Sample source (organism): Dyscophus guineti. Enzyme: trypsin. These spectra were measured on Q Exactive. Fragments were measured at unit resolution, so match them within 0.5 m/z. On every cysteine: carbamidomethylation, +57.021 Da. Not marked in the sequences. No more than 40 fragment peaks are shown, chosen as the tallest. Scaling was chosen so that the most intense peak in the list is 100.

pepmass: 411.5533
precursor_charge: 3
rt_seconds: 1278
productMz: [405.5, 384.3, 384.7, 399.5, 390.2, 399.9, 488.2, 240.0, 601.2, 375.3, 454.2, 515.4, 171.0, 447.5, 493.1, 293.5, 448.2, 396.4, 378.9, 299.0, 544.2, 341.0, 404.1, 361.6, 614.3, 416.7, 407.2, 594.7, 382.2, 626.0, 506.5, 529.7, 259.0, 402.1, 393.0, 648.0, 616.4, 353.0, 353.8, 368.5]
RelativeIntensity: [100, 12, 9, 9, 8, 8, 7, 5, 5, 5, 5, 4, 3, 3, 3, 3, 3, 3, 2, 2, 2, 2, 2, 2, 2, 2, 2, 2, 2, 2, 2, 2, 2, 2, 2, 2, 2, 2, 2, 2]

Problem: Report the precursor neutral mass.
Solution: That works out to 1231.638 Da: (m/z − 1.00728) × 3.

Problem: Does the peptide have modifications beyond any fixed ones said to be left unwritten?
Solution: Yes, report oxidation on M6.

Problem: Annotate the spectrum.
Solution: {"y3": 341.0, "y4": 454.2, "y5": 601.2, "y8++": 488.2, "b6++": 390.2, "b2-H2O": 240.0, "precursor-H2O+++": 405.5}

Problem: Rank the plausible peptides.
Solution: EKFQVM[Oxidation]LHGK
Match confidence: firm, 99%

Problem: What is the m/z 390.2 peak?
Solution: At m/z 390.2 the ion is b6++, which denotes the first 6 residues (EKFQVM), charge 2+.

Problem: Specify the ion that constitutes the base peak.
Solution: m/z 405.5 is labelled precursor-H2O+++, which refers to the whole peptide after loss of water.

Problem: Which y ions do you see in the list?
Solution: y3, y4, y5 and y8.

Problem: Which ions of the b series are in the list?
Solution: b6.